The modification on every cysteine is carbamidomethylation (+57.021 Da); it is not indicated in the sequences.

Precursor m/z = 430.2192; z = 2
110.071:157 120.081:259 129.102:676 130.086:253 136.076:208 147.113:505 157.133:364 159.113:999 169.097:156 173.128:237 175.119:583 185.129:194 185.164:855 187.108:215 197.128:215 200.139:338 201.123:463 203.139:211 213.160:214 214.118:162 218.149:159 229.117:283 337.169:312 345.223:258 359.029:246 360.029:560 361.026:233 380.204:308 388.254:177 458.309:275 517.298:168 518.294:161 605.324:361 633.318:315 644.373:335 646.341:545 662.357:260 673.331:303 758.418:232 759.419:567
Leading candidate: SVPDWQK
Match probability: 50%
Neutral mass: 858.424 Da
Annotated peaks:
  129.102 y1-H2O+
  130.086 y1-NH3+
  147.113 y1+
  159.113 a2+
  169.097 b2-H2O+
  187.108 b2+
  337.169 y5++
  673.331 y5+

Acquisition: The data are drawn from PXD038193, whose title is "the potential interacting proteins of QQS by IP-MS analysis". Biological source: Arabidopsis thaliana. Sample details: material: anthers; time: flower stage 12-15; genotype: QQS overexpression (35S:QQS-Flag); extract: anti-FLAG immunoprecipitation. Peptides were produced with trypsin as the protease. Fragmentation: HCD; instrument: LTQ.